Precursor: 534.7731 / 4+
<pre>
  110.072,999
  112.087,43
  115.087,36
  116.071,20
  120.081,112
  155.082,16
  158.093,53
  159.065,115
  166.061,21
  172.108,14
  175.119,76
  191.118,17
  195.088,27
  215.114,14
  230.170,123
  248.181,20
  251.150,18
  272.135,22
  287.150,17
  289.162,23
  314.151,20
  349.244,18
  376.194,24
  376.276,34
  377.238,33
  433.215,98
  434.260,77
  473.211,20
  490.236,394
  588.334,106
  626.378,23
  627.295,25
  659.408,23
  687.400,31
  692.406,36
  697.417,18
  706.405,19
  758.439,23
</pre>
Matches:
#1 [+229.1629]-FGPGVAFRAPS[+79.9663]IHGGSGGR [firm, 99%]
Monoisotopic mass: 2135.0629 Da | Explained intensity: 87% | Cleavages seen: 11 of 18 | Source protein: Keratin, type I cytoskeletal 19 (KRT19, P08727) | Residues: 25-43 | Taxon: Homo sapiens | Precursor neutral mass: 2135.063 Da | Stretches of unproven order: P3-G4, F7-I12
Interpreted peaks:
- imm(H), 110.072
- y6, 490.236
- whole tag, 230.170
- imm(F), 120.081
- b4, 588.334
- y5, 433.215
- b2, 434.260
- y1, 175.119
- y1-NH3, 158.093
- imm(R-NH3), 112.087
- b1, 377.238
- b5, 687.400
- internal-HG, 195.088
- y7, 627.295
- y4, 376.194
- a5, 659.408
- y3, 289.162
- b6, 758.439
- y3-NH3, 272.135
- y7 2+, 314.151
- y6-NH3, 473.211
- b12-H3PO4 2+, 706.405
- a1, 349.244
- internal-IH, 251.150
- internal-GP, 155.082
- y2-NH3, 215.114

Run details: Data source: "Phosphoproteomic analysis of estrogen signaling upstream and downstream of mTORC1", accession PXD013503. The biological material was derived from Homo sapiens. Recorded for this sample: strain: MCF-7; material: cells; mixed conditions: estrogen; estrogen plus rapamycin. Instrument: Q Exactive.